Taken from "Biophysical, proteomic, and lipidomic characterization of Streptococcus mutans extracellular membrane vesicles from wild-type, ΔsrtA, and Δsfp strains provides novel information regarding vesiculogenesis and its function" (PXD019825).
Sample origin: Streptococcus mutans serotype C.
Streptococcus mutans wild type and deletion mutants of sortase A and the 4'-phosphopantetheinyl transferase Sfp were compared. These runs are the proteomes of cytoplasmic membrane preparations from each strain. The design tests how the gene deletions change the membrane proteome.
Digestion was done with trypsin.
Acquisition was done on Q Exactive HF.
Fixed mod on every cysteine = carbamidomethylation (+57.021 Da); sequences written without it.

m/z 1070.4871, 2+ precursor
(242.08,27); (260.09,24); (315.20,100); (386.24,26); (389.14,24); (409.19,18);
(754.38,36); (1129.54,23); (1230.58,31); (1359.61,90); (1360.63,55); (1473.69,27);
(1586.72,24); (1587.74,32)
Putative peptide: DGSFFNIETDEELEQAPAK, probability 0.90
Modified residues: none
Theoretical neutral mass: 2138.9644 Da
Error: -2.2 ppm
Matched intensity: 68%
Cleavages seen: 6 of 18
Protein: Leucine--tRNA ligase (leuS, Q8DS85)
Location: 592-610
Species: Streptococcus mutans
Neutral mass: 2138.960 Da
Stretches of unproven order: D1-S3, F4-I7, D10-Q15, P17-K19
Peak labels: b3-H2O at 242.08, b3 at 260.09, y3 at 315.20, y4 at 386.24, b4-H2O at 389.14, internal FFN at 409.19, y10 at 1129.54, y11 at 1230.58, y12 at 1359.61